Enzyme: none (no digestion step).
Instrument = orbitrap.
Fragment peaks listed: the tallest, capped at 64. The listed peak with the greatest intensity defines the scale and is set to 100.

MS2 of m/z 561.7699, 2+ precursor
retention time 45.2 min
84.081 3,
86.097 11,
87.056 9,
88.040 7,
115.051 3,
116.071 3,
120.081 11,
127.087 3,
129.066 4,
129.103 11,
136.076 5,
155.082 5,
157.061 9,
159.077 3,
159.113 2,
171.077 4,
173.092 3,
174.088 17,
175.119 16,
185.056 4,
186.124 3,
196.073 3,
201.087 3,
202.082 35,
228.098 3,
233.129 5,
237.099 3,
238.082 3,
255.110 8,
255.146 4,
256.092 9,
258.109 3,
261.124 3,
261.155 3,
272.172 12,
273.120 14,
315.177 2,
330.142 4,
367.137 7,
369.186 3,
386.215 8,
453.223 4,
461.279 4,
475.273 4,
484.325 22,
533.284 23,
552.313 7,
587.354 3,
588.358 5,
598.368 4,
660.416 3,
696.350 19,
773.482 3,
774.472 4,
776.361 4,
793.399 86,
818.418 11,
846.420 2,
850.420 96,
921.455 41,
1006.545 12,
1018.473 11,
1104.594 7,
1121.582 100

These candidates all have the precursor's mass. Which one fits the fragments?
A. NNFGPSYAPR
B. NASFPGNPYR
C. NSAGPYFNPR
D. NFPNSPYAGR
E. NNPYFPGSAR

Selected: C, NSAGPYFNPR. Match counts for b and y ions: 2 for A, 3 for B, 11 for C, 1 for D and 1 for E.

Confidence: very high, 99%
Peaks accounted for:
87.056 → a1
120.081 → F immonium
127.087 → internal GP-CO
129.066 → internal AG
136.076 → Y immonium
155.082 → internal GP
159.077 → internal SA
174.088 → a2
175.119 → y1
185.056 → b2-NH3
202.082 → b2
233.129 → internal PY-CO
255.110 → b3-H2O
255.146 → y2-NH3
256.092 → b3-NH3
261.124 → internal PY
272.172 → y2
273.120 → b3
330.142 → b4
369.186 → y3-NH3
386.215 → y3
533.284 → y4
696.350 → y5
793.399 → y6
850.420 → y7
921.455 → y8